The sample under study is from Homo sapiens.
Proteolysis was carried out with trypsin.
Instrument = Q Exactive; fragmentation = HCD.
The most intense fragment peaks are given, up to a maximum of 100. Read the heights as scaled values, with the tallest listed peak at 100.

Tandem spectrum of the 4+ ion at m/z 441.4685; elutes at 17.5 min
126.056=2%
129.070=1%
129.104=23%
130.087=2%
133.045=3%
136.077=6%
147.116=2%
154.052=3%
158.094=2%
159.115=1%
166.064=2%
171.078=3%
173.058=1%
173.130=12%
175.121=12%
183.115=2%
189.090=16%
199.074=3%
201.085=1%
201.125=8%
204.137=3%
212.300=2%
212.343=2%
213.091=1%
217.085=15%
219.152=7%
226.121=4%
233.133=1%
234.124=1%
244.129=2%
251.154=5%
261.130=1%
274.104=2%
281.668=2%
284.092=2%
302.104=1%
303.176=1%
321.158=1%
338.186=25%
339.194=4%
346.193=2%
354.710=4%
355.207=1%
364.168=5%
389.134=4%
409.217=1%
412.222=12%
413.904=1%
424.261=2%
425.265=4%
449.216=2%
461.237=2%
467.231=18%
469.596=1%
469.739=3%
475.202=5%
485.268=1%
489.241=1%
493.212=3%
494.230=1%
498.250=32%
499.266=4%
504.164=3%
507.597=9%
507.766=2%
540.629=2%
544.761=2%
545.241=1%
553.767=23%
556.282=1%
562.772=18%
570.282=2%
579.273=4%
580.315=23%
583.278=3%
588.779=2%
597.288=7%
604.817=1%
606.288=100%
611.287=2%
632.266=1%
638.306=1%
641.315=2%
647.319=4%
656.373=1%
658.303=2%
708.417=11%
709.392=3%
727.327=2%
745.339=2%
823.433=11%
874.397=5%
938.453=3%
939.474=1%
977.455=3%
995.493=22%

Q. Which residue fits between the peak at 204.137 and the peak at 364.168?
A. gap=160.031; residue=cysteine (C) with carbamidomethylation; residue mass=160.031

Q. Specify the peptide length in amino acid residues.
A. The peptide is 15 residues long.

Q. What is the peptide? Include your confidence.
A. IHTGEKPYAC[Carbamidomethyl]LEC[Carbamidomethyl]GK
Match confidence: 99%

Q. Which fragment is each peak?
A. 606.288 y5, 129.104 y1-H2O, 467.231 b12³⁺, 412.222 internal GEKP, 136.077 imm. Y, 475.202 y4-H2O, 251.154 b2, 364.168 y3, 579.273 b10²⁺, 499.266 b9²⁺, 204.137 y2, 493.212 y4, 133.045 imm. C(cam), 570.282 b10-H2O²⁺, 147.116 y1, 130.087 y1-NH3, 409.217 b4

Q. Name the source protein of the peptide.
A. Zinc finger protein 787 (ZNF787, Q6DD87), residues 115 to 129.

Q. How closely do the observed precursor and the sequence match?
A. The theoretical m/z is 441.4617, which gives an error of +15.3 ppm.

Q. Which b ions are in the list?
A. b2, b4, b9, b10 and b12.

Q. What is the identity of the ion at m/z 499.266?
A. The peak at m/z 499.266 belongs to b9²⁺, i.e. the first 9 residues (IHTGEKPYA), charge 2+.